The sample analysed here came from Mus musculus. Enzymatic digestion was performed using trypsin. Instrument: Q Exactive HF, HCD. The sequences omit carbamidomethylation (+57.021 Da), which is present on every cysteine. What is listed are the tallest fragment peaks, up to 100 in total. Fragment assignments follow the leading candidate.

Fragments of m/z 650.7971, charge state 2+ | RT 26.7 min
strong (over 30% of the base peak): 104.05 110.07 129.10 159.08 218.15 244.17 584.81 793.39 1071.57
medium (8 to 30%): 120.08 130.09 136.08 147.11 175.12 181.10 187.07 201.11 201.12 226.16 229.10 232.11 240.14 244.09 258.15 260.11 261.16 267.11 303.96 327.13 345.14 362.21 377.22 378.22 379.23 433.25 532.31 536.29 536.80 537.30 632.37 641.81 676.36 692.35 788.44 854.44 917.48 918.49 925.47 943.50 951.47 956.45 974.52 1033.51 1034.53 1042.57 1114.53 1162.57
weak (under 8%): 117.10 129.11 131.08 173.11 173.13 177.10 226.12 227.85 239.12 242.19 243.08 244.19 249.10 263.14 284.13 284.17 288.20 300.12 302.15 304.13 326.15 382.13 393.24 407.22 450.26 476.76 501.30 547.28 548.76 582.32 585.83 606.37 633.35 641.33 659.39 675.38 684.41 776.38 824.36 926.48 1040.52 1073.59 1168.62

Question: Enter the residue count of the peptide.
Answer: 12 residues in total.

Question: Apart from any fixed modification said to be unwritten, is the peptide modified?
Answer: No modification to report.

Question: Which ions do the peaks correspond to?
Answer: y1 = 147.11, y2 = 261.16, y3 = 362.21, y4 = 433.25, y5 = 532.31, y6 = 692.35, y7 = 793.39, y8 = 956.45, y10 = 1114.53, b2 = 187.07, b3 = 244.09, b4 = 345.14, y1-H2O = 129.10, y1-NH3 = 130.09, y10-H2O 2+ = 548.76, b4-H2O = 327.13, a2 = 159.08, Y immonium = 136.08

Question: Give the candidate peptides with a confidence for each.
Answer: DAGTYTCVATNK 99%
Likely interfering peptide: MPPGEIKVDDAK (2+, m/z 650.33): y2 = 218.15, b2 = 229.10, b3 = 326.15, y5 = 547.28, y9 = 974.52, y10 = 1071.57, y11 = 1168.62